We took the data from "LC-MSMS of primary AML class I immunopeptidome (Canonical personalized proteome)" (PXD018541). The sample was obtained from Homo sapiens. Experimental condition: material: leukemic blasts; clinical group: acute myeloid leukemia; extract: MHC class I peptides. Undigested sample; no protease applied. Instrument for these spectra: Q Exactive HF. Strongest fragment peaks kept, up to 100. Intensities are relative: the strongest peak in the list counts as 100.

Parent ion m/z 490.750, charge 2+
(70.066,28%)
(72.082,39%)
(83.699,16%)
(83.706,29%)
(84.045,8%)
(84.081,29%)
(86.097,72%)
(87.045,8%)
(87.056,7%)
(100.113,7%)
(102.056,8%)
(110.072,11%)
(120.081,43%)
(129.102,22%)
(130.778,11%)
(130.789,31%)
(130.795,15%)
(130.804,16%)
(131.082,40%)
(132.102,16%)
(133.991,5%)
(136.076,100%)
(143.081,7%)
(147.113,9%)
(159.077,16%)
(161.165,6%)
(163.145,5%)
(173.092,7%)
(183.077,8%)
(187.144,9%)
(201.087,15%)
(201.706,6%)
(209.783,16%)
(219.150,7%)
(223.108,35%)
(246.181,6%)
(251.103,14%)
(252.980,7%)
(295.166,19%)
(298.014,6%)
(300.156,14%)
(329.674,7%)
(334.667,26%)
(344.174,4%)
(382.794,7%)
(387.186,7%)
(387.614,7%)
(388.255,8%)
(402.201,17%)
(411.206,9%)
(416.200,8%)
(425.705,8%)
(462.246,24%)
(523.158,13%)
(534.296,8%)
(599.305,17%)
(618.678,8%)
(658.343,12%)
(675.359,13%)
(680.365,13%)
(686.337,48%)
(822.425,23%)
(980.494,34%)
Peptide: SAFRHSYL
Probability correct: 0.99
Mods: none
Chemical formula: C45H65N13O12
Calculated monoisotopic mass: 979.4876 Da
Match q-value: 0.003
From protein: Ubiquitin-like modifier-activating enzyme 7 (UBA7, P41226)
Protein's organism: Homo sapiens
Residues the ladder does not order: S1-A2
Ions assigned: 86.097 imm L/I, 110.072 imm H, 120.081 imm F, 131.082 a2, 132.102 y1, 136.076 imm Y, 159.077 b2, 223.108 int(SY-CO), 251.103 int(SY), 295.166 y2, 300.156 b5++, 334.667 b6-H2O++, 416.200 b7-H2O++, 462.246 b4, 599.305 b5, 658.343 a6, 675.359 y5, 686.337 b6, 822.425 y6, 980.494 parent